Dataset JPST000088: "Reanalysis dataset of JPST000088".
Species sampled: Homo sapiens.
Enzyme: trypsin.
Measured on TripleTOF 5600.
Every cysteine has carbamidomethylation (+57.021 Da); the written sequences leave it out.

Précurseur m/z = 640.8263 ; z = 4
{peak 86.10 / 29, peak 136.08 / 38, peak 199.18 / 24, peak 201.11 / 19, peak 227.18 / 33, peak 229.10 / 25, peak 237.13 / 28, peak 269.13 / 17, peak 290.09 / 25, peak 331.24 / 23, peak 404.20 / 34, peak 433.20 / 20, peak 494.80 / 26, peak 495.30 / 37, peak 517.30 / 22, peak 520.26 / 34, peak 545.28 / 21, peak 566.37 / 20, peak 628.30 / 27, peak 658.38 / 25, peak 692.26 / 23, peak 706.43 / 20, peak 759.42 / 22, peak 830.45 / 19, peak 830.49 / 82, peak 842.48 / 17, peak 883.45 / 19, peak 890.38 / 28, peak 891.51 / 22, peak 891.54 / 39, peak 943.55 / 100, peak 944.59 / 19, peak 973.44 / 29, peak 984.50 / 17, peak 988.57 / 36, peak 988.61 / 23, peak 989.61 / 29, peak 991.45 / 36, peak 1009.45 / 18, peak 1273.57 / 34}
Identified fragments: {"y3": 331.24, "y8": 891.54, "y9": 988.57, "y9++": 494.80, "b9": 1009.45, "b11": 1273.57, "b6-H2O": 692.26, "b8-H2O": 890.38, "b9-H2O": 991.45, "internal PGN": 269.13, "internal PEGHV": 520.26, "internal PGNYL": 545.28, "imm(L/I)": 86.10, "imm(Y)": 136.08}
Interpretation: ECPEGHVVTYTPMAPGNYLIAIK, probability 0.60; alternatively anything else, probability 0.40